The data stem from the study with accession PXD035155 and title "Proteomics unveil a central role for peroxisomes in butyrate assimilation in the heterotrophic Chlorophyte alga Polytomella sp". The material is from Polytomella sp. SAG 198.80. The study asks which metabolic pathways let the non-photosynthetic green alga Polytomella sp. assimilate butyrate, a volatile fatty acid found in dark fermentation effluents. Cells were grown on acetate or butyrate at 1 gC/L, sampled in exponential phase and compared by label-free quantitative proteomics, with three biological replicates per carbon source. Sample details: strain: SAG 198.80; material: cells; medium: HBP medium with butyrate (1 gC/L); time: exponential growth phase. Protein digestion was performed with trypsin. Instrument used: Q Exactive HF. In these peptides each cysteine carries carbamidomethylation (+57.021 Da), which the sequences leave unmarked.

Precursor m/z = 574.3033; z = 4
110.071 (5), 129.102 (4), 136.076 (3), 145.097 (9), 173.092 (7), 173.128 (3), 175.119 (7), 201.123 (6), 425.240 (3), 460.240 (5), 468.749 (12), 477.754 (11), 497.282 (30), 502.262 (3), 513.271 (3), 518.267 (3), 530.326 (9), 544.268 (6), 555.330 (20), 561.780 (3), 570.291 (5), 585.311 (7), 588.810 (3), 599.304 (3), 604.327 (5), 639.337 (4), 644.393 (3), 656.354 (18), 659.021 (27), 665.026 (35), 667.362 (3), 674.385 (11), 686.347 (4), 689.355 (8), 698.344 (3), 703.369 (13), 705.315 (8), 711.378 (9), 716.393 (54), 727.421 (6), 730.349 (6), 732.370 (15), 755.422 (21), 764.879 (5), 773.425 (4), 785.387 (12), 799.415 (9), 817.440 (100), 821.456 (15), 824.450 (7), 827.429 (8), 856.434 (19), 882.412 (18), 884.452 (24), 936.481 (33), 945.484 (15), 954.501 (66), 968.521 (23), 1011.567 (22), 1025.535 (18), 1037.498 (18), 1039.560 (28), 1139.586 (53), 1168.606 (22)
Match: TAEPRPYAAVVNAHTGEILER (90%)
Modified residues: none
Formula: C100H160N30O32
Error: +1.1 ppm
Intensity explained: 49%
Bond coverage: 9 of 20
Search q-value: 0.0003
Peak annotations:
m/z 110.071: Imm-H
m/z 136.076: Imm-Y
m/z 145.097: a2
m/z 173.092: b2
m/z 175.119: y1
m/z 468.749: y8-H2O++
m/z 477.754: y8++
m/z 502.262: internal-PYAAV
m/z 513.271: y9++
m/z 530.326: y4
m/z 561.780: y10-NH3++
m/z 570.291: y10++
m/z 585.311: internal-PRPYA
m/z 656.354: internal-PRPYAA
m/z 665.026: y18+++
m/z 716.393: y6
m/z 817.440: y7
m/z 936.481: y8-H2O
m/z 954.501: y8
m/z 1025.535: y9
m/z 1139.586: y10